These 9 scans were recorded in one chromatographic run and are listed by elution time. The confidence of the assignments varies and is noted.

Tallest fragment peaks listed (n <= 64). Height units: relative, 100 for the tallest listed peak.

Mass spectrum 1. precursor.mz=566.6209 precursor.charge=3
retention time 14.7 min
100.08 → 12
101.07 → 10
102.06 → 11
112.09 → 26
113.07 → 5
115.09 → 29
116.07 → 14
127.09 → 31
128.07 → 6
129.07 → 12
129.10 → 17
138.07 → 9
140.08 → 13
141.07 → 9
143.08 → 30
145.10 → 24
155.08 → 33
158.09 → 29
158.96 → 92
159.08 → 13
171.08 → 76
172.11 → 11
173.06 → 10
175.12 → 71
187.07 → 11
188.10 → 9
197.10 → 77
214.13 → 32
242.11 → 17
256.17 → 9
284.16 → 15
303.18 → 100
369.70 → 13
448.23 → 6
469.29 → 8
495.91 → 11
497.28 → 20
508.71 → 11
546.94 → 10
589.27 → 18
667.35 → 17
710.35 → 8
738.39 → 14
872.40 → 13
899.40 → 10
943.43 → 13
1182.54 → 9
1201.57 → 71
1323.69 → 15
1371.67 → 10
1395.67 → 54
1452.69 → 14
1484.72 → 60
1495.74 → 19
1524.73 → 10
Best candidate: GRP(ox)GLP(ox)GAAGSRGNDGAR
Certainty: more likely than not, 75%
Alternatives: none of these (less likely, 25%)
Fragment assignments: y3 = 303.18, b2-NH3 = 197.10, internal P(ox)G = 171.08, y1 = 175.12, y13 = 1201.57, y16 = 1484.72, b15 = 1395.67, b2 = 214.13, internal AA = 143.08, internal AA-CO = 115.09, y1-NH3 = 158.09, Imm-R-NH3 = 112.09, b5 = 497.28, y6 = 589.27, internal P(ox)GA = 242.11, b7 = 667.35, internal P(ox)GL = 284.16, b16 = 1452.69, b8 = 738.39, b8 2+ = 369.70, y9-NH3 = 872.40, y10-NH3 = 943.43, internal GA = 129.07, internal GA-CO = 101.07, y15 = 1371.67, internal DG = 173.06, a5 = 469.29

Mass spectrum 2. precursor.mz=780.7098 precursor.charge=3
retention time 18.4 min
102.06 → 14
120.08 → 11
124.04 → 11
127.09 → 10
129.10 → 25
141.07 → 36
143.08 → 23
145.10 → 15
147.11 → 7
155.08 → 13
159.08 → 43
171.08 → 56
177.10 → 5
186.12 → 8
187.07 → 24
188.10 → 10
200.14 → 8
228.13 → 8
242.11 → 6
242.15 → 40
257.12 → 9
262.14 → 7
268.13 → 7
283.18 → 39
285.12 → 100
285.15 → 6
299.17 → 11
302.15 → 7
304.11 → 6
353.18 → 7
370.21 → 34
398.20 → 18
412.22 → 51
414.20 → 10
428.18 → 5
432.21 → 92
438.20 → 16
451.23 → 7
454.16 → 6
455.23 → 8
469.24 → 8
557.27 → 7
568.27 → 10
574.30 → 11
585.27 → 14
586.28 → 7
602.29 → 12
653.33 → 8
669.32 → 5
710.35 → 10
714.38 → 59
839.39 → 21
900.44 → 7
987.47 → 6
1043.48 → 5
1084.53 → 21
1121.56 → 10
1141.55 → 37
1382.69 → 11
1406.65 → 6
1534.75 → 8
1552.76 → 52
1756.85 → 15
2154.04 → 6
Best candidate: GEP(ox)GNIGFP(ox)GP(ox)KGPSGEPGKP(ox)GDK
Certainty: more likely than not, 70%
Alternatives: none of these (less likely, 30%)
Fragment assignments: internal P(ox)GN = 285.12, y4 = 432.21, y7 = 714.38, y16 = 1552.76, internal P(ox)GP(ox)K = 412.22, a2 = 159.08, internal KGP = 283.18, y12 = 1141.55, internal KGPS = 370.21, y1-H2O = 129.10, b2 = 187.07, y11 = 1084.53, internal P(ox)GNI = 398.20, y18 = 1756.85, Imm-E = 102.06, internal P(ox)GNIGF = 602.29, internal GP(ox)K = 299.17, y14 = 1382.69, Imm-F = 120.08, y4-H2O = 414.20, internal PGKP(ox)GD = 568.27, internal P(ox)GP(ox)KG = 469.24, internal P(ox)GNIG = 455.23, y16-H2O = 1534.75, y2 = 262.14, y9 = 900.44, y1 = 147.11, b5-NH3 = 454.16, internal GNI = 285.15, y10 = 987.47, y22 = 2154.04, internal GPS = 242.11

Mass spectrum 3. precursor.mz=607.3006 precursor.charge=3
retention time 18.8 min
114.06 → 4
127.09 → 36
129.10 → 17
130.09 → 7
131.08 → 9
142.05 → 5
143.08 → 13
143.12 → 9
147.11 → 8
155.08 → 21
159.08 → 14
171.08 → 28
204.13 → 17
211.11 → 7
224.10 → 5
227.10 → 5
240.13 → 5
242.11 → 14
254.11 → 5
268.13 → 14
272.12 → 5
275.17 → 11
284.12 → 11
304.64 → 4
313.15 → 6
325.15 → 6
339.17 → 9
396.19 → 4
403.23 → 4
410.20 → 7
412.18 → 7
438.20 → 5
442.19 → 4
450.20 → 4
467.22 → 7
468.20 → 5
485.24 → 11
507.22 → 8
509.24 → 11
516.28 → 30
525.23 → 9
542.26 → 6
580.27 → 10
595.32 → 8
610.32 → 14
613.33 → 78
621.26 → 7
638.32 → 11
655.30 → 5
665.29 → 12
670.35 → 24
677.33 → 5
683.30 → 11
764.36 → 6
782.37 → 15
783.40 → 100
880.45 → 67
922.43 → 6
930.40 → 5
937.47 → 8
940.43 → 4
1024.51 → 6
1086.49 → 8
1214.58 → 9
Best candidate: TGP(ox)P(ox)GPSGISGPP(ox)GPP(ox)GAAGK
Certainty: more likely than not, 75%
Alternatives: none of these (less likely, 25%)
Fragment assignments: y9 = 783.40, y7 = 613.33, y10 = 880.45, internal GP-CO = 127.09, y6 = 516.28, internal GP(ox) = 171.08, y8 = 670.35, internal GP = 155.08, y2 = 204.13, y1-H2O = 129.10, b2 = 159.08, internal P(ox)GP = 268.13, internal GPS = 242.11, internal AA = 143.08, b8-H2O = 665.29, internal P(ox)GPP(ox)GA = 509.24, b8 = 683.30, y3 = 275.17, internal GP(ox)P(ox) = 284.12, internal P(ox)P(ox)GPSG = 525.23, a2 = 131.08, internal PP(ox)GA = 339.17, y11 = 937.47, y1 = 147.11, internal PP(ox)GAA = 410.20, internal P(ox)GPSG = 412.18, internal PP(ox)GAAG = 467.22, internal PP(ox) = 211.11, y1-NH3 = 130.09, y12 = 1024.51, b11-H2O = 922.43, internal GPP(ox)G = 325.15, internal P(ox)GAA = 313.15, b3-H2O = 254.11, internal GPS-H2O = 224.10, b3 = 272.12, internal P(ox)P(ox) = 227.10, internal P(ox)GPP(ox)G = 438.20, a8 = 655.30, y5 = 403.23, b11 = 940.43, b5 = 442.19

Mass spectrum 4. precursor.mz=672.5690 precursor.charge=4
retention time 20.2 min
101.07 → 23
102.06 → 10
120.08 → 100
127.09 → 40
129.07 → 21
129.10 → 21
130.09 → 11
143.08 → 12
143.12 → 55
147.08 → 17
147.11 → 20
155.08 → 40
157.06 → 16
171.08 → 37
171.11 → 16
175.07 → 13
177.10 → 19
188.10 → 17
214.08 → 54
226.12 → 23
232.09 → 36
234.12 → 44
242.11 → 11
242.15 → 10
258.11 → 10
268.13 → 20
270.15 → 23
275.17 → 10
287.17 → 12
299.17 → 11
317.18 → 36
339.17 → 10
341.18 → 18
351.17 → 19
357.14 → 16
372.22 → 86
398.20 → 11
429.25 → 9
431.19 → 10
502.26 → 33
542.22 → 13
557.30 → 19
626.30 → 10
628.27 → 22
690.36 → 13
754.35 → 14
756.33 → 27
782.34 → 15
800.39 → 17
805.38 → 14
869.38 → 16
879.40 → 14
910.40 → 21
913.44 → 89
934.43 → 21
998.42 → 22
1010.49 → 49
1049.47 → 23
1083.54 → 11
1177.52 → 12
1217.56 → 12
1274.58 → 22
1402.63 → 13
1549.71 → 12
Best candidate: GAP(ox)GDRGEPGPP(ox)GPAGFAGPP(ox)GADGQPGAK
Certainty: about even, 60%
Alternatives: GAP(ox)GDRGEP(ox)GPPGPAGFAGPP(ox)GADGQPGAK (less likely, 5%); none of these (less likely, 35%)
The doubt is over which residue is modified.
Fragment assignments (first sequence): Imm-F = 120.08, y10 = 913.44, y4 = 372.22, y11 = 1010.49, b8 = 756.33, a2 = 101.07, internal GPA = 226.12, b14 = 1274.58, internal P(ox)GDRGE = 628.27, y1-H2O = 129.10, b10 = 910.40, b2 = 129.07, internal GPP(ox) = 268.13, y1 = 147.11, y6 = 557.30, y9 = 800.39, internal AP(ox)GD = 357.14, b20-NH3 2+ = 879.40, b16 = 1402.63, internal P(ox)GADGQ = 542.22, b17 = 1549.71, b13 = 1177.52, b3 = 242.11, y1-NH3 = 130.09, internal P(ox)GPA = 339.17, y3 = 275.17, Imm-E = 102.06

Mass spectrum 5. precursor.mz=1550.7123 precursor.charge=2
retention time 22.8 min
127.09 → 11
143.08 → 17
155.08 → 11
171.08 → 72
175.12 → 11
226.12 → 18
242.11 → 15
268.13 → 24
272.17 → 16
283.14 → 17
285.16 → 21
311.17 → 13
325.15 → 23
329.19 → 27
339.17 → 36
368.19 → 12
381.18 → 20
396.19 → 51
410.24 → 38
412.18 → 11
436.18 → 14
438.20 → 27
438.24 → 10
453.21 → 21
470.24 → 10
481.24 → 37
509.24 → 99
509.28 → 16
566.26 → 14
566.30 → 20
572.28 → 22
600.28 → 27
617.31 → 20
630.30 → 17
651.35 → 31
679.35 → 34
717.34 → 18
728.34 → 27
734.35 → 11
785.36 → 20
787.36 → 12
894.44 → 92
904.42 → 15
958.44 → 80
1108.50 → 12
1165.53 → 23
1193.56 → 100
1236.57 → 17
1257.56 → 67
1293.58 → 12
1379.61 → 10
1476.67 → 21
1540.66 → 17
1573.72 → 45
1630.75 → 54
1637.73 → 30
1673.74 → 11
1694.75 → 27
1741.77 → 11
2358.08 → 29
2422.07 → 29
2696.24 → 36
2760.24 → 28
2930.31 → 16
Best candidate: GLP(ox)GPP(ox)GAP(ox)GPQGFQGPPGEP(ox)GEP(ox)GASGP(ox)MGPR
Certainty: less likely, 20%
Alternatives: GLP(ox)GPP(ox)GAP(ox)GPQGFQGPPGEP(ox)GEP(ox)GASGPM(ox)GPR (less likely, 15%); none of these (more likely than not, 65%)
The doubt is over which residue is modified.
Fragment assignments (first sequence): internal P(ox)GPP(ox)GA = 509.24, y10 = 958.44, y13 = 1257.56, internal P(ox)GPQ = 396.19, a5 = 410.24, internal PP(ox)GA = 339.17, b8 = 679.35, a8 = 651.35, y17 = 1637.73, y25 = 2422.07, y29 = 2760.24, internal P(ox)GPQGF = 600.28, y18 = 1694.75, y3 = 329.19, internal P(ox)GPP(ox)G = 438.20, internal P(ox)GP = 268.13, internal GPP(ox)G = 325.15, internal P(ox)GPQG = 453.21, internal P(ox)GPP(ox) = 381.18, y7 = 717.34, internal GPQ = 283.14, y6 = 630.30, y16 = 1540.66, y2 = 272.17, y31 = 2930.31, internal P(ox)GA = 242.11, y1 = 175.12, internal P(ox)GAP(ox)G = 412.18, b5 = 438.24

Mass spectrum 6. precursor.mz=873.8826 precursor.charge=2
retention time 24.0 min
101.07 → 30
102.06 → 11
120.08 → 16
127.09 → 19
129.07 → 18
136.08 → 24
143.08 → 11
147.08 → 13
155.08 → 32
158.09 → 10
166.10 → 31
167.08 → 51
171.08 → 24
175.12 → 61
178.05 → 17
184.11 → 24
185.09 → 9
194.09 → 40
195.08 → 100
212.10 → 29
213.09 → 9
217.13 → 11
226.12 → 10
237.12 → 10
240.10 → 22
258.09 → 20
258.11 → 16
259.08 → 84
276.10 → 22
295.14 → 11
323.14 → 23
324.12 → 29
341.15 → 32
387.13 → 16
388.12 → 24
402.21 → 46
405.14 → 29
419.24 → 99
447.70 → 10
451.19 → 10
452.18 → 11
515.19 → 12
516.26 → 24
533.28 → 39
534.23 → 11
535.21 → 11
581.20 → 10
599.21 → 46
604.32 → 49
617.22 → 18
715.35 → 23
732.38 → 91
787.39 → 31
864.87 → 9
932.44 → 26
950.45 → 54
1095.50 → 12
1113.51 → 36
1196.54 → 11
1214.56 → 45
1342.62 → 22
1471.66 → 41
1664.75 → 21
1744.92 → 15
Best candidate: QM(ox)EQTYW(diox)QANPFR
Certainty: highly likely, 90%
Calculated monoisotopic mass: 1745.7468 Da
Mass error: +2.2 ppm
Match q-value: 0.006
Order not shown by the fragments: Q1-M2, P11-F12
Fragment assignments: y3 = 419.24, y6 = 732.38, b2-NH3 = 259.08, y1 = 175.12, y7 = 950.45, y5 = 604.32, y3-NH3 = 402.21, y9 = 1214.56, y11 = 1471.66, y4 = 533.28, y8 = 1113.51, b3-CH4SO = 341.15, a1 = 101.07, b3 = 405.14, b2-CH4SO = 212.10, b3-NH3 = 388.12, y4-NH3 = 516.26, Imm-Y = 136.08, y6-NH3 = 715.35, internal EQ-H2O = 240.10, y10 = 1342.62, b2 = 276.10, b2-H2O = 258.09, b5-NH3 = 617.22, Imm-F = 120.08, internal EQ = 258.11, b3-H2O = 387.13, b4-H2O = 515.19, y9-H2O = 1196.54, Imm-E = 102.06, y1-NH3 = 158.09, p-H2O 2+ = 864.87

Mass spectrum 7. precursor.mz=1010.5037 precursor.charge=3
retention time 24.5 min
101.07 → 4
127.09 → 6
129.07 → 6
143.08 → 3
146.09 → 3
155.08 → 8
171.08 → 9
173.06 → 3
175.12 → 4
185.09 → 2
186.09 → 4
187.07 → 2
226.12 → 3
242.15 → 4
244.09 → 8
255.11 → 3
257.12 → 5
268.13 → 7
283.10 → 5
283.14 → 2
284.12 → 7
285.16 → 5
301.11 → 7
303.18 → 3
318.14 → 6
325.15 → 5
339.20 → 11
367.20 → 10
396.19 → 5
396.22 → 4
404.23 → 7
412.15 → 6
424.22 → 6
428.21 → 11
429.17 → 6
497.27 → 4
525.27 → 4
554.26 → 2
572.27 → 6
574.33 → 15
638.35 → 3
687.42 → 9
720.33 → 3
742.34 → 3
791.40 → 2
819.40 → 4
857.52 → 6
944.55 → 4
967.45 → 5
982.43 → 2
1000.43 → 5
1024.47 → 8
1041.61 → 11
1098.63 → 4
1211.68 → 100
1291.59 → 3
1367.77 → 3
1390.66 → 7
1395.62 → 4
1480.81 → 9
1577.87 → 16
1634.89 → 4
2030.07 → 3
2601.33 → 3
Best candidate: GDAGQP(ox)GEKGSP(ox)GPQGPP(ox)GVP(ox)GPSGLIGITGAR
Certainty: more likely than not, 65%
Alternatives: none of these (less likely, 35%)
Fragment assignments: y13 = 1211.68, y17 = 1577.87, y6 = 574.33, internal P(ox)GEK = 428.21, y11 = 1041.61, internal PP(ox)GV = 367.20, y7 = 687.42, y16 = 1480.81, internal P(ox)G = 171.08, internal GP = 155.08, b3 = 244.09, internal P(ox)GP = 268.13, y4 = 404.23, b4 = 301.11, internal GP-CO = 127.09, internal P(ox)GEKGS = 572.27, internal AG = 129.07, b5 = 429.17, y9 = 857.52, b5-NH3 = 412.15, internal P(ox)GPQ = 396.19, b4-H2O = 283.10, internal AGQ = 257.12, b11 = 1000.43, internal GPP(ox)G = 325.15, internal P(ox)GPSGL = 525.27, Imm-Q = 101.07, y12 = 1098.63, y1 = 175.12, y10 = 944.55, y18 = 1634.89, internal GQ = 186.09, b15 = 1395.62, y22 = 2030.07, y28 = 2601.33, internal PQ = 226.12, y3 = 303.18, internal P(ox)G-CO = 143.08, b2 = 173.06, y15 = 1367.77, internal GPQ = 283.14, internal PS = 185.09, b11-H2O = 982.43, internal DA = 187.07

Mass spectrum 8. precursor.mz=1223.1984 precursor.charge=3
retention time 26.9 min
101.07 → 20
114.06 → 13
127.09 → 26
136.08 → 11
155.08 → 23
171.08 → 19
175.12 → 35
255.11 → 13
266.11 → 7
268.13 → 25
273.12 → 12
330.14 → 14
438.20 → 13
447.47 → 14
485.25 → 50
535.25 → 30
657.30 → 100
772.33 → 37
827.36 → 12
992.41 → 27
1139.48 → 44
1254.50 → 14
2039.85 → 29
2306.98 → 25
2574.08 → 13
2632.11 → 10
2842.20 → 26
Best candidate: unassigned

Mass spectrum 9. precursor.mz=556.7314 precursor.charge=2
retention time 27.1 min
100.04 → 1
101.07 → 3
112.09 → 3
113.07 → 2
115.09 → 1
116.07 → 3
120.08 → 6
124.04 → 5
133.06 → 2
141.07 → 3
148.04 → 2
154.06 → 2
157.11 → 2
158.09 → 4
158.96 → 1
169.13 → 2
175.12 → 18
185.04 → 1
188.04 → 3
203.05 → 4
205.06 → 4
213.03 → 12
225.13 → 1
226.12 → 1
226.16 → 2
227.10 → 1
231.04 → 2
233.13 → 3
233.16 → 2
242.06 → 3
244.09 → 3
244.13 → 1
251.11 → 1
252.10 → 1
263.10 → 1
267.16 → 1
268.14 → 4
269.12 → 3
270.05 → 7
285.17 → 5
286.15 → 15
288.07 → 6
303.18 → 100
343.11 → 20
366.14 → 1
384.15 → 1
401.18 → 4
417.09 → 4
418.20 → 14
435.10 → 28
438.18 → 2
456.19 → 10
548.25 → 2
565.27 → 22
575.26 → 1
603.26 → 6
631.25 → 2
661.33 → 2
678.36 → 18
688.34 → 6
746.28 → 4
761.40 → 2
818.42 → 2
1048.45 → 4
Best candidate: C(pyrocam)SGM(ox)LFDQR
Certainty: more likely than not, 75%
Alternatives: none of these (less likely, 25%)
Fragment assignments: y2 = 303.18, b4 = 435.10, y4 = 565.27, y5 = 678.36, y1 = 175.12, y2-NH3 = 286.15, y3 = 418.20, b2-H2O = 213.03, b3-H2O = 270.05, b3 = 288.07, Imm-F = 120.08, y2-H2O = 285.17, internal GM(ox) = 205.06, y1-NH3 = 158.09, b7-CH4SO = 746.28, b4-H2O = 417.09, a2 = 203.05, y3-NH3 = 401.18, Imm-R-NH3 = 112.09, Imm-Q = 101.07, internal DQ = 244.09, y1-H2O = 157.11, y6-CH4SO = 761.40, y4-NH3 = 548.25, b2 = 231.04, b6-CH4SO = 631.25, y5-NH3 = 661.33, y7-CH4SO = 818.42, internal FD = 263.10

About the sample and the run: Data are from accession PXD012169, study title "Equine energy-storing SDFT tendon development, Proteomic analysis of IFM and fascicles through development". The biological source of the sample is Equus caballus. Conditions of this sample: material: superficial digital flexor tendon fascicles; time: 1-2 years. For digestion, trypsin was used. The instrument in this experiment was Q Exactive.